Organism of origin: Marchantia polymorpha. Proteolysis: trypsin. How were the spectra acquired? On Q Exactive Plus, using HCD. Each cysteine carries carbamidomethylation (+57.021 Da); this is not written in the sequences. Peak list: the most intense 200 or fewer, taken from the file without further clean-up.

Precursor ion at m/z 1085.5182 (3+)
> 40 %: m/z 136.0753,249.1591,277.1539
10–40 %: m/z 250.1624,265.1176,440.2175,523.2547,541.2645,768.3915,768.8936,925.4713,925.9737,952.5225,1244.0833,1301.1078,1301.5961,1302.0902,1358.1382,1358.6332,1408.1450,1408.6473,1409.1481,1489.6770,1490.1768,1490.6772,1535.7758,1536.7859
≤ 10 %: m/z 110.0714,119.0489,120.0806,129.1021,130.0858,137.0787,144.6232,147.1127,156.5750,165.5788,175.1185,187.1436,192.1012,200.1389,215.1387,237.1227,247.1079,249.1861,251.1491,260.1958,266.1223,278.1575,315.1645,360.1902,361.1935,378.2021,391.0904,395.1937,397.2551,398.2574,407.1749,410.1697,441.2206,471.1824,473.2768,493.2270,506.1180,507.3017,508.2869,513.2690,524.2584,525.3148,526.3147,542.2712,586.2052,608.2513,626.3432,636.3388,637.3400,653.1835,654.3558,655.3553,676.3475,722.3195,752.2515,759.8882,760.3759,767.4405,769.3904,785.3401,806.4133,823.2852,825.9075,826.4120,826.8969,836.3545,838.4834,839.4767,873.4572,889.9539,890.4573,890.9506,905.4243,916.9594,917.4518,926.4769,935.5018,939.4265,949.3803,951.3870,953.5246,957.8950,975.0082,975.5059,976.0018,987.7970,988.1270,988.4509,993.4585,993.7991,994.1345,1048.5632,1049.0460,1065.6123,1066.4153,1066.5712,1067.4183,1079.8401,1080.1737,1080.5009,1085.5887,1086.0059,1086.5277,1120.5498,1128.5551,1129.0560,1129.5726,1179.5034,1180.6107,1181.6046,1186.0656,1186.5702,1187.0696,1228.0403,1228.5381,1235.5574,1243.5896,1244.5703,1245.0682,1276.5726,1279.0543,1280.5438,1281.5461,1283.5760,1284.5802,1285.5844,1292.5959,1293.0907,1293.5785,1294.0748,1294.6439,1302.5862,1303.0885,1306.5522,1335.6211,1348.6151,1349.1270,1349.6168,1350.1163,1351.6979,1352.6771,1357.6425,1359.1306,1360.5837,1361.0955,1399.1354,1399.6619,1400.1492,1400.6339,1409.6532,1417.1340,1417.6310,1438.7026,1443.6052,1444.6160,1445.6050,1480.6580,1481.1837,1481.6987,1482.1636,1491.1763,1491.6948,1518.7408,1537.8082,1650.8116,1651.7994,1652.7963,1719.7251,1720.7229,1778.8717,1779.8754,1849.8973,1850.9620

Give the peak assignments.
- a2, 249.16
- immonium Y, 136.08
- b2, 277.15
- y26++ M+1, 1490.18
- y25++ M+1, 1408.65
- y26++ M+2, 1490.68
- y14, 1535.78
- y24++ M+1, 1358.14
- b4-H2O, 523.25
- y25++ M+2, 1409.15
- y14 M+1, 1536.79
- b23++, 1301.11
- y14++ M+1, 768.89
- a2 M+1, 250.16
- y8, 952.52
- y17++ M+1, 925.97
- y14++, 768.39
- y22++ M+1, 1244.08
- internal YT, 265.12
- b4, 541.26
- y17++, 925.47
- y26++, 1489.68
- b3, 440.22
- y25++, 1408.15
- y24++ M+2, 1358.63
- y20++ M+1, 1129.06
- internal IYT-H2O, 360.19
- y24++, 1357.64
- b2 M+1, 278.16
- b5, 654.36
- y26++ M+3, 1491.18
- y21++ M+1, 1186.57
- internal YT-CO, 237.12
- y1-H2O, 129.10
- y4, 525.31
- y26+++ M+1, 993.80
- y3, 397.26
- y16++, 889.95
- y9, 1065.61
- y15, 1650.81
- y6, 767.44
- b5-H2O, 636.34
- y8 M+1, 953.52
- y18++ M+1, 975.51
- y26-NH3++, 1481.18
- y20++, 1128.56
- y16++ M+1, 890.46
- b4-H2O M+1, 524.26
- y7, 838.48
- y22++, 1243.59
- b23-NH3++ M+1, 1293.09
- y21++ M+2, 1187.07
- y14++ M+2, 769.39
- y17++ M+2, 926.48
- y25++ M+3, 1409.65
- b23-NH3++, 1292.60
- immonium Y M+1, 137.08
- internal IYT, 378.20
- internal YT-H2O, 247.11
- internal YTID, 493.23
- y21++, 1186.07
- b4 M+1, 542.27
- y26+++ M+2, 994.13
- y18++, 975.01
- y1, 147.11
- y24++ M+3, 1359.13
- y12, 1351.70
- y15++, 825.91
- y9-NH3, 1048.56
- internal TI-CO, 187.14
- y2, 260.20
- immonium H, 110.07
- y25-NH3++, 1399.66
- y15++ M+1, 826.41
- internal PSGND, 471.18
- y17-NH3++, 916.96
- y26+++, 993.46
- b5 M+1, 655.36
- b5-H2O M+1, 637.34
- y4-H2O, 507.30
- immonium F, 120.08
- b3 M+1, 441.22
- b22-H2O++, 1235.56
- internal AK, 200.14
- a4, 513.27
- y18++ M+2, 976.00
- internal HI, 251.15
- precursor-NH3+++ M+1, 1080.17
- internal QH, 266.12
- y4-NH3, 508.29
- y24-H2O++ M+1, 1349.13
- precursor-NH3+++, 1079.84
- y25-H2O++, 1399.14
- y4 M+1, 526.31
- internal IYT-H2O M+1, 361.19
- internal AKD, 315.16
- y3 M+1, 398.26
- internal TI, 215.14
- precursor-NH3+++ M+2, 1080.50
- y14-NH3, 1518.74
- y1-NH3, 130.09
- y14-NH3++, 759.89
- internal DDC, 391.09
- y8-NH3, 935.50
- y12++, 676.35
- internal CFV, 407.17
- internal DDDC, 506.12
- y24-H2O++, 1348.62

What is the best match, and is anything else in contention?
YIYTIDDDCFVAKDPSGNDINALEQHIK [99%]